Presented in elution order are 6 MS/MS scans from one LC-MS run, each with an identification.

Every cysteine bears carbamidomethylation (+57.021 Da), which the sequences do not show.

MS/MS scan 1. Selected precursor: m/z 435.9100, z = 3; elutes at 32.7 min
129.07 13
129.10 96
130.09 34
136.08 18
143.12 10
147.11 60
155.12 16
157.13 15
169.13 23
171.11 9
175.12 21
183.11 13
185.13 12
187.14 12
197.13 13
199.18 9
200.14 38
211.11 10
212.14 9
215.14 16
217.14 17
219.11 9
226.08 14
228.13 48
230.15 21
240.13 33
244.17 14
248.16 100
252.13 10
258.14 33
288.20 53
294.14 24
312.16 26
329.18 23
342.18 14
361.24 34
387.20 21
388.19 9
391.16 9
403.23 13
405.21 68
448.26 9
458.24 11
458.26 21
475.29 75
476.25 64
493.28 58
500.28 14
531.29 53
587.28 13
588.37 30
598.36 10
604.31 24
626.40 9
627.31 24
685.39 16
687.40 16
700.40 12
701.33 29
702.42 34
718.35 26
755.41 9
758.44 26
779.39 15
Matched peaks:
147.11	y1+ +K
248.16	y2+ +T
361.24	y3+ +I
475.29	y4+ +N
588.37	y5+ +L
702.42	y6+ +N
258.14	b2+ +KE
405.21	b3+ +F
476.25	b4+ +A
604.31	b5+ +Q
718.35	b6+ +N
129.10	y1-H2O+
130.09	y1-NH3+
458.26	y4-NH3+
685.39	y6-NH3+
240.13	b2-H2O+
387.20	b3-H2O+
388.19	b3-NH3+
458.24	b4-H2O+
587.28	b5-NH3+
294.14	b5-NH3++
701.33	b6-NH3+
230.15	a2+
448.26	a4+
187.14	internal IT-CO
197.13	internal IT-H2O
200.14	internal NL-CO
215.14	internal IT
219.11	internal FA
228.13	internal NL
329.18	internal NIT
342.18	internal NLN
Assignment: KEFAQNLNITK (prob. 99%)
Backbone bonds with an ion: 9 of 10

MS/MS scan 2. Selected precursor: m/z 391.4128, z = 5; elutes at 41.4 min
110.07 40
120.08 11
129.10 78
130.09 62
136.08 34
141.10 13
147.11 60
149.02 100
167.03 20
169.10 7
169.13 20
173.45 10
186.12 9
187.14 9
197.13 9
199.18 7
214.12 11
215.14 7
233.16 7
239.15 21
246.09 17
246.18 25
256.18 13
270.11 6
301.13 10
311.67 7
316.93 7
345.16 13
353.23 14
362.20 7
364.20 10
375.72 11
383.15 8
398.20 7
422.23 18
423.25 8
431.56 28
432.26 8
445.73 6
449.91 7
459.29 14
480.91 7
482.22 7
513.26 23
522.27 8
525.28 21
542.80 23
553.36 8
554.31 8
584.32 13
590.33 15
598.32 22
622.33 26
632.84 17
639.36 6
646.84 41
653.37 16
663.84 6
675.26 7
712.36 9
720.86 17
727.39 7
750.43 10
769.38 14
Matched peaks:
147.11	y1+ +K
246.18	y2+ +V
459.29	y4+ +NV
590.33	y5+ +M
727.39	y6+ +H
364.20	y6++
445.73	y7++ +Y
169.10	b2+ +AP
129.10	y1-H2O+
130.09	y1-NH3+
622.33	y10-NH3++
141.10	a2+
270.11	internal PGD
345.16	internal MNV
353.23	internal PVR
383.15	internal HMN
398.20	internal PGDK
482.22	internal HMNV
110.07	H immonium
136.08	Y immonium
Assignment: APVRPGDKLEYHMNVVK (prob. 90%)
Backbone bonds with an ion: 7 of 16

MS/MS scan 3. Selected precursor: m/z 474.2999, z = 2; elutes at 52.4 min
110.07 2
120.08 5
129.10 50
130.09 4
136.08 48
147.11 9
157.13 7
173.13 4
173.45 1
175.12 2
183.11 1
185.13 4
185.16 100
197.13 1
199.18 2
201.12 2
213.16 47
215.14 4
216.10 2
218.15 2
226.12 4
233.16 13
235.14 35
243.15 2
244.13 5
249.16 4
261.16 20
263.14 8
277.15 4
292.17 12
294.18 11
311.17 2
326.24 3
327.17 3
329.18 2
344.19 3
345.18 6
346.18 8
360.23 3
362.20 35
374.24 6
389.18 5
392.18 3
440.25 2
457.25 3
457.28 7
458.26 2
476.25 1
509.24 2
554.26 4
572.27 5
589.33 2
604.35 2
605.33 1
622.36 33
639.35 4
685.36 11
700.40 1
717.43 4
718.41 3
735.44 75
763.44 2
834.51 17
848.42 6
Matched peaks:
147.11	y1+ +K
261.16	y2+ +N
362.20	y3+ +T
622.36	y5+ +FL
735.44	y6+ +L
834.51	y7+ +V
213.16	b2+ +IV
326.24	b3+ +L
129.10	y1-H2O+
130.09	y1-NH3+
243.15	y2-H2O+
244.13	y2-NH3+
344.19	y3-H2O+
345.18	y3-NH3+
457.28	y4-H2O+
458.26	y4-NH3+
604.35	y5-H2O+
605.33	y5-NH3+
717.43	y6-H2O+
718.41	y6-NH3+
185.16	a2+
197.13	internal LT-H2O
215.14	internal LT
216.10	internal TN
311.17	internal LTN-H2O
329.18	internal LTN
360.23	internal VLF
374.24	internal LFL
476.25	internal FLTN
120.08	F immonium
Assignment: IVLFLTNK (prob. 99%)
Backbone bonds with an ion: 6 of 7

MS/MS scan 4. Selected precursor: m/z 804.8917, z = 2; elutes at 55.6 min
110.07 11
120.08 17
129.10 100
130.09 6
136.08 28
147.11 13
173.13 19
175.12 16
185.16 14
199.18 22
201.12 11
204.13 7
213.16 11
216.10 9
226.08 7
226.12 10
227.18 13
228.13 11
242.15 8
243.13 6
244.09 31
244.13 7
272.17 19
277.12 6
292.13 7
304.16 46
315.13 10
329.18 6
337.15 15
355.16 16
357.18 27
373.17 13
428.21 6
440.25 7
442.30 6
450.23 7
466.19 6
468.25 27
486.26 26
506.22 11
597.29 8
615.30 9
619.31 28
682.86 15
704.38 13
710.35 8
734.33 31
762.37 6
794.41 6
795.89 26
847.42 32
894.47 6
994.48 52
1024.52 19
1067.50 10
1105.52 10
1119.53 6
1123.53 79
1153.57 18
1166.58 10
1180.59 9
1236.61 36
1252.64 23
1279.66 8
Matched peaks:
175.12	y1+ +R
304.16	y2+ +E
506.22	y4+ +SD
619.31	y5+ +L
734.33	y6+ +D
847.42	y7+ +L
994.48	y8+ +F
1123.53	y9+ +E
1236.61	y10+ +I
682.86	y11++ +K
373.17	b3+ +EDK
486.26	b4+ +I
615.30	b5+ +E
762.37	b6+ +F
1105.52	y9-H2O+
355.16	b3-H2O+
468.25	b4-H2O+
597.29	b5-H2O+
795.89	parent-H2O++
173.13	internal LS-CO
201.12	internal LS
243.13	internal IE
244.13	internal DK
277.12	internal EF
120.08	F immonium
Assignment: EDKIEFLDLSDER (prob. 98%)
Backbone bonds with an ion: 10 of 12

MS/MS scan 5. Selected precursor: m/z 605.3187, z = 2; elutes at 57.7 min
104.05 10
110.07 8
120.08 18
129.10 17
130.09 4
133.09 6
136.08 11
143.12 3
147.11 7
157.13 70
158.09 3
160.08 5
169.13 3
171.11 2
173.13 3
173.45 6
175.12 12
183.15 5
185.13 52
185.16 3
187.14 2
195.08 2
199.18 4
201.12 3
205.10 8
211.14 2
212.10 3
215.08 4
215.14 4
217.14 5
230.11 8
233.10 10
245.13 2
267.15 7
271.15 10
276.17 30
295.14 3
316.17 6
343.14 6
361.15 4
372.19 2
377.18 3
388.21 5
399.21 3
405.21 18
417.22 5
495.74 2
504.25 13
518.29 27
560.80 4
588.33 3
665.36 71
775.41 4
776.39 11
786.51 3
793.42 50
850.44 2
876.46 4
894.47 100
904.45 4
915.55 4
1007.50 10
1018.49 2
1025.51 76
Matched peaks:
175.12	y1+ +R
276.17	y2+ +T
405.21	y3+ +E
518.29	y4+ +L
665.36	y5+ +F
793.42	y6+ +Q
894.47	y7+ +T
1025.51	y8+ +M
185.13	b2+ +AL
316.17	b3+ +M
417.22	b4+ +T
158.09	y1-NH3+
775.41	y6-H2O+
776.39	y6-NH3+
388.21	y6-H2O++
876.46	y7-H2O+
1007.50	y8-H2O+
504.25	y8-H2O++
560.80	y9-H2O++
399.21	b4-H2O+
1018.49	b9-NH3+
157.13	a2+
205.10	internal MT-CO
212.10	internal TQ-H2O
215.08	internal MT-H2O
217.14	internal LM-CO
230.11	internal TQ
233.10	internal MT
245.13	internal LM
343.14	internal MTQ-H2O
361.15	internal MTQ
377.18	internal TQF
104.05	M immonium
120.08	F immonium
Assignment: ALMTQFLETR (prob. 99%)
Backbone bonds with an ion: 8 of 9

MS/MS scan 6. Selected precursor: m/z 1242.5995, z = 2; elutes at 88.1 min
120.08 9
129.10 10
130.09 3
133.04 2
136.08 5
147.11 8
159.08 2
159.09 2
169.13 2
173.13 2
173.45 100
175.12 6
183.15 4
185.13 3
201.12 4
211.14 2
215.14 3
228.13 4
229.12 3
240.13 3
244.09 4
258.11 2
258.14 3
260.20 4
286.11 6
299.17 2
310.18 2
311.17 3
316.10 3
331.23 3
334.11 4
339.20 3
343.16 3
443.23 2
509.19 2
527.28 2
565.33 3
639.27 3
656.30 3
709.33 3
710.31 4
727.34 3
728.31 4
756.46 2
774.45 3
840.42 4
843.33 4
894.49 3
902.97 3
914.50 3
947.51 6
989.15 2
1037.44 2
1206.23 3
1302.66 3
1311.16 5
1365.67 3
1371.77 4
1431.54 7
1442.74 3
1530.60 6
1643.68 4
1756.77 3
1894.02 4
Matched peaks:
147.11	y1+ +K
260.20	y2+ +L
331.23	y3+ +A
565.33	y5+ +SF
894.49	y8+ +LTD
902.97	y16++
334.11	b3+ +DSM
843.33	b7+
129.10	y1-H2O+
130.09	y1-NH3+
316.10	b3-H2O+
120.08	F immonium
136.08	Y immonium
159.09	W immonium
Assignment: DSMFAQYGGGVKYWLTDSFALK (prob. 90%)
Backbone bonds with an ion: 8 of 21

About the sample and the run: Species listed for the study: Sulfurospirillum multivorans and Sulfurospirillum cavolei NBRC 109482. The sample: material: cells; extract: crude extract, short SDS gel cleanup. Proteolysis: trypsin. Fragmentation was carried out by HCD, with Orbitrap Fusion as the instrument.